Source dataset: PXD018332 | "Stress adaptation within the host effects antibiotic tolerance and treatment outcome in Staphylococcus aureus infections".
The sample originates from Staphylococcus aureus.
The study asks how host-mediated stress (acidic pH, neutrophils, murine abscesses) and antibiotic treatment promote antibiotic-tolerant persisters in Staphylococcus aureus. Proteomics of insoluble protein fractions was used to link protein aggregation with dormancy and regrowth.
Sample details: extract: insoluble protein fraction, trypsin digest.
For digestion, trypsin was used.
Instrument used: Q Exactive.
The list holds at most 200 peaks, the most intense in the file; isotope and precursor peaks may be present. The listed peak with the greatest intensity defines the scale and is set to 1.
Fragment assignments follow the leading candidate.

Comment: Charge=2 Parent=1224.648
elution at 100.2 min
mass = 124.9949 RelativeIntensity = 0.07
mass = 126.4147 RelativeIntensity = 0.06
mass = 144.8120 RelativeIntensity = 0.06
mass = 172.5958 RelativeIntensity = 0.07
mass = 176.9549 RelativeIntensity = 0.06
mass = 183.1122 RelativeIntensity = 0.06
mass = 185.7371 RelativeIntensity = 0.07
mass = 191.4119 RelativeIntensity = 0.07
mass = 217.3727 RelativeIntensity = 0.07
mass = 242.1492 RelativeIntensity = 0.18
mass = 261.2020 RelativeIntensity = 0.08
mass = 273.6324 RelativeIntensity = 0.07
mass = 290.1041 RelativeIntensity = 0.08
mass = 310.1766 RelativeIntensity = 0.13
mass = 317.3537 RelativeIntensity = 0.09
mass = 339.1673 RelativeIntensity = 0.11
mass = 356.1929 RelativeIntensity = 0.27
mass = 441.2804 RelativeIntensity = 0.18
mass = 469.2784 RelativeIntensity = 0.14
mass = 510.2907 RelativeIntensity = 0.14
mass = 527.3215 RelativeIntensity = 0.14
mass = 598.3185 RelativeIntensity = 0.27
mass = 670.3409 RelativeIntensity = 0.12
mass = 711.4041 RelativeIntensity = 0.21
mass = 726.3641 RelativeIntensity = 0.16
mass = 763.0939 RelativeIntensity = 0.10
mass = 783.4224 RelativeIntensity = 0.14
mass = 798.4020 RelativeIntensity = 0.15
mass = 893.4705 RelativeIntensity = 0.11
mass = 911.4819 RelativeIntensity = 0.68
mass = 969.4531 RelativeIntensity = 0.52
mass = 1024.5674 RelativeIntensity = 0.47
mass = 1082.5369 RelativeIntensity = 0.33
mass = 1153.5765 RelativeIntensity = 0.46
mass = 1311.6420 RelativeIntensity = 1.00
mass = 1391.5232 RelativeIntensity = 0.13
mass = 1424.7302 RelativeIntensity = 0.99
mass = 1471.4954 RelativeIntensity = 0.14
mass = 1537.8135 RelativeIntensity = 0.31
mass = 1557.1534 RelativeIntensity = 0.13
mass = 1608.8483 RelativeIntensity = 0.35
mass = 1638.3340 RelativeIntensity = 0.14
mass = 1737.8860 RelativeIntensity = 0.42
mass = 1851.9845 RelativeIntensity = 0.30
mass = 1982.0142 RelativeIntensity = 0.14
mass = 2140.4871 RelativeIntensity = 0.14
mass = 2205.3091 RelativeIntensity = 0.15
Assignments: 310.18 y2, 510.29 y4, 726.36 y6, 969.45 y8, 1082.54 y9, 1153.58 y10, 1311.64 y12, 1424.73 y13, 1537.81 y14, 1608.85 y15, 1737.89 y16, 242.15 b2, 356.19 b3, 469.28 b4, 598.32 b5, 711.40 b6, 911.48 b8, 1024.57 b9, 339.17 b3-NH3, 893.47 b8-H2O, 441.28 a4
Sequence: LQNIEIEAILSAALNESESLYK
Posterior probability: 0.99
Mods: none
Chemical formula: C108H178N26O38
Calculated monoisotopic mass: 2447.2795 Da
Backbone bonds with an ion: 15 of 21
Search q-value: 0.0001
Source protein: Chaperone protein ClpB (clpB, Q99VB5)
Precursor neutral mass: 2447.281 Da